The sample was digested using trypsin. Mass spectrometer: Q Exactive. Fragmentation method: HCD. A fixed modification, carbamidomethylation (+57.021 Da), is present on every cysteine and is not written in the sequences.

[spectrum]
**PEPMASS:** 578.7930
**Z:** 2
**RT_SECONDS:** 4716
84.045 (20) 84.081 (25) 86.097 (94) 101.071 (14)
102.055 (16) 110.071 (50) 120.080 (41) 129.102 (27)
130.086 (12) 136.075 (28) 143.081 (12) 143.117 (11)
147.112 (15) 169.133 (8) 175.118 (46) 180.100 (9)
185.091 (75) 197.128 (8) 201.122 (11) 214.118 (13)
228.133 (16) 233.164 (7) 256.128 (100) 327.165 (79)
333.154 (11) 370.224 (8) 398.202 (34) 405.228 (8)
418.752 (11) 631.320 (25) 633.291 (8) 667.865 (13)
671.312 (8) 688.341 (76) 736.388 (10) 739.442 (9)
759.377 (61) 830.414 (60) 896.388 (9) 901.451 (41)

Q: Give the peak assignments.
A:
175.12,y1
405.23,y3
631.32,y5
688.34,y6
759.38,y7
830.41,y8
901.45,y9
185.09,b2
256.13,b3
327.17,b4
398.20,b5
671.31,y6-NH3
228.13,a3
143.08,int AA
214.12,int AAA
84.05,imm(E-H2O)
102.06,imm(E)

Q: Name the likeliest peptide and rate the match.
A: [Acetyl]-AAAAAAGPEMVR - secure, 99%

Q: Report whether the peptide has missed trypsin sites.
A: None present.